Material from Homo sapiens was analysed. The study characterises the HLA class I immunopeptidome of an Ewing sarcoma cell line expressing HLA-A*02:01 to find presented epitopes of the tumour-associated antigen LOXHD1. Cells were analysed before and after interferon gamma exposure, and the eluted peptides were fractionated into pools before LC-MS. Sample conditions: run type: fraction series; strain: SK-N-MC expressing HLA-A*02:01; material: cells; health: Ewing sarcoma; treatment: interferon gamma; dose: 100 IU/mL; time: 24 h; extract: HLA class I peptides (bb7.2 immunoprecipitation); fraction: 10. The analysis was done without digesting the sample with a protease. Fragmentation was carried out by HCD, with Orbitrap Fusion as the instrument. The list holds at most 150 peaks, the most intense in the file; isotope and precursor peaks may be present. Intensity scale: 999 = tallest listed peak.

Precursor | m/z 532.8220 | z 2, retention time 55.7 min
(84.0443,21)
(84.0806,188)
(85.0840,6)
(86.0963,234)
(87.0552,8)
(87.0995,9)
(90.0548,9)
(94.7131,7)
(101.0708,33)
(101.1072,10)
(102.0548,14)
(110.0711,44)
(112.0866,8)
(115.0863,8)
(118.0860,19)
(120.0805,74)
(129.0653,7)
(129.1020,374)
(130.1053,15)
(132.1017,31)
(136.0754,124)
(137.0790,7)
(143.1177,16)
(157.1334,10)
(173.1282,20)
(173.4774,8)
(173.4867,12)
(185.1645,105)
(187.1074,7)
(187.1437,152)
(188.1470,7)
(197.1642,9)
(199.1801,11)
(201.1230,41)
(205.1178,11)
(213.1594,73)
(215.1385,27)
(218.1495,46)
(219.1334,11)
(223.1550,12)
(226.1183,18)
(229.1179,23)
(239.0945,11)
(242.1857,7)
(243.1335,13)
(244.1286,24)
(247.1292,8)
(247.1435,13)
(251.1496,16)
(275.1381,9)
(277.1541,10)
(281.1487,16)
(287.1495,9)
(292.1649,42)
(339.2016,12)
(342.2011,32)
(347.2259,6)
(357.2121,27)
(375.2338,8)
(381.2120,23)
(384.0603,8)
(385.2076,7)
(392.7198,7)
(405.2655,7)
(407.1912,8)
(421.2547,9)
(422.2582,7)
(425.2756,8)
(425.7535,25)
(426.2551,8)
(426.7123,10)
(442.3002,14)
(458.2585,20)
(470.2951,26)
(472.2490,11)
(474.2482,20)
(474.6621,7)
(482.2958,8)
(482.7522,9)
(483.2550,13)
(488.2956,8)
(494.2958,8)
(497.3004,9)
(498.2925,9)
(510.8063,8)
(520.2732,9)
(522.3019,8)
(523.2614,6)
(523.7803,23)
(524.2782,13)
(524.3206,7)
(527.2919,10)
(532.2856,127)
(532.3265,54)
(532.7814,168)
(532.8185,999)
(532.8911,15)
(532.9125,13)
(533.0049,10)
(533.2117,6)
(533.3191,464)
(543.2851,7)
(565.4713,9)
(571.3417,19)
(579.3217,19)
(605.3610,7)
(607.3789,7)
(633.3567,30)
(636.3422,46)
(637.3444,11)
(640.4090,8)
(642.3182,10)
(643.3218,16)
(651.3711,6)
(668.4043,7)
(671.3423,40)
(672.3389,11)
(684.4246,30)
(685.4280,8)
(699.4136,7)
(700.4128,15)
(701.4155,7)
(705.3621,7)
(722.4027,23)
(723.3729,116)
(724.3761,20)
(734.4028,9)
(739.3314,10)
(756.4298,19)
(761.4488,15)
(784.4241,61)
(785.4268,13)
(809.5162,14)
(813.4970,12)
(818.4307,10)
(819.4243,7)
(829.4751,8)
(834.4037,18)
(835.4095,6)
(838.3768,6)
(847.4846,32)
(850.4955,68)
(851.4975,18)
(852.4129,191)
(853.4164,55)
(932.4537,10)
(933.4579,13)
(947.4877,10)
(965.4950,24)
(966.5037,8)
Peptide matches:
#1 TLKDLIYKA, probability 0.99
Theoretical neutral mass: 1063.6277 Da
Precursor error: +1.6 ppm
Cleavages seen: 8 of 8
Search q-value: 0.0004
Neutral mass: 1063.629 Da
Stretches of unproven order: none
Peak identities:
- Imm-K-NH3, 84.0806
- Imm-K-NH3 iso1, 85.0840
- Imm-L/I, 86.0963
- Imm-L/I iso1, 87.0995
- y1, 90.0548
- Imm-K, 101.1072
- Imm-Y, 136.0754
- Imm-Y iso1, 137.0790
- a2, 187.1437
- a2 iso1, 188.1470
- y2-NH3, 201.1230
- b2, 215.1385
- y2, 218.1495
- DLI internal, 342.2011
- LKD internal, 357.2121
- y3, 381.2120
- y7++, 425.7535
- y7++ iso1, 426.2551
- b4, 458.2585
- LKDL internal, 470.2951
- y8++, 482.2958
- b8++, 488.2956
- y4, 494.2958
- prec++, 532.8185
- b5, 571.3417
- y5, 607.3789
- b6, 684.4246
- b6 iso1, 685.4280
- y6, 722.4027
- b7-H2O, 829.4751
- b7, 847.4846
- y7, 850.4955
- y7 iso1, 851.4975